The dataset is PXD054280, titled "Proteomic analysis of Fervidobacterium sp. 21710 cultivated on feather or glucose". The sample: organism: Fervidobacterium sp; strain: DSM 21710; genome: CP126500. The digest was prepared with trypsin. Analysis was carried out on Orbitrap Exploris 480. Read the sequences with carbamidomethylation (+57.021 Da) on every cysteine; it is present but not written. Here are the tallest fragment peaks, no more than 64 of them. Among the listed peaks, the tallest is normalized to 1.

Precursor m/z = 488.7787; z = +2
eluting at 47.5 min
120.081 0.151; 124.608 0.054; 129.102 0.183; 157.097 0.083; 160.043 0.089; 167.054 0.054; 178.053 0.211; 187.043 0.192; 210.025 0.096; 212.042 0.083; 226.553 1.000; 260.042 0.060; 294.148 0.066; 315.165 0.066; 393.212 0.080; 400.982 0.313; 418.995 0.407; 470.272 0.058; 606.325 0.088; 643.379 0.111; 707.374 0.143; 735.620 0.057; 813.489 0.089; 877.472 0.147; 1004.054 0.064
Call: VGLTNVVM(ox)K [high]
Modified residues: oxidation on M8
Chemical formula: C42H77N11O13S
Mass error: +0.6 ppm
Explained intensity: 25%
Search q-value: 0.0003
Stretches of unproven order: N5-V6, M8-K9
Fragment matches: a2 at 129.102, b2 at 157.097, y2 at 294.148, internal-TNV at 315.165, y3 at 393.212, y5 at 606.325, y6-CH4SO at 643.379, y6 at 707.374, y8 at 877.472